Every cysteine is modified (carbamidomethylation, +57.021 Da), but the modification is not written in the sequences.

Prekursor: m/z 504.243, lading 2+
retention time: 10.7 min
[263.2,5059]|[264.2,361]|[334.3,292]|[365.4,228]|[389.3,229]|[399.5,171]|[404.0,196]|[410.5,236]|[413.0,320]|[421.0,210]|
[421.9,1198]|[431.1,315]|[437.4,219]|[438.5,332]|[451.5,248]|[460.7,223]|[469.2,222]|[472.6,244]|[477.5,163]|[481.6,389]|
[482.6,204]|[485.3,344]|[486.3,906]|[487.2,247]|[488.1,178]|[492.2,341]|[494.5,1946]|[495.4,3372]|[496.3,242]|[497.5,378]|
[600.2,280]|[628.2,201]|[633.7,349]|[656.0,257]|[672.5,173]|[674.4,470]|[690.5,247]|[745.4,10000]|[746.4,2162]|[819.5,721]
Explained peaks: b7 at 745.4; y2 at 263.2; parent-H2O^2+ at 495.4; b7 M+1 at 746.4; b8^2+ at 421.9; y7 at 819.5; b6 at 674.4; y3 at 334.3; y6 at 690.5
Suggested sequence: STEERAAPF 0.99
Theoretical neutral mass: 1006.4720 Da
Matched intensity: 69%
Bond coverage: 5 of 8
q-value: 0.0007
Source protein: Inorganic pyrophosphatase (PPA1, Q15181)

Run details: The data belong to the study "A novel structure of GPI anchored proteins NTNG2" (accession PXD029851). Derived from Homo sapiens. The study examines which ethanolamine-phosphate on the GPI glycan (on the second or third mannose) bridges the GPI-anchored protein NTNG2. HA-tagged NTNG2 expressed in Expi293F cells was released by PI-PLC, purified, and its C-terminal GPI-linked peptide was characterised by LC-MS/MS. A single run is deposited. The sample: strain: Expi293F; material: purified protein from PI-PLC-released cell supernatant; genotype: transient expression of HA-NTNG2; extract: HA affinity purification, in-gel chymotrypsin digest. Proteolytic enzyme: chymotrypsin. The mass spectrometer was LTQ Orbitrap Velos. Low-resolution MS/MS; allow 0.5 m/z on fragment masses.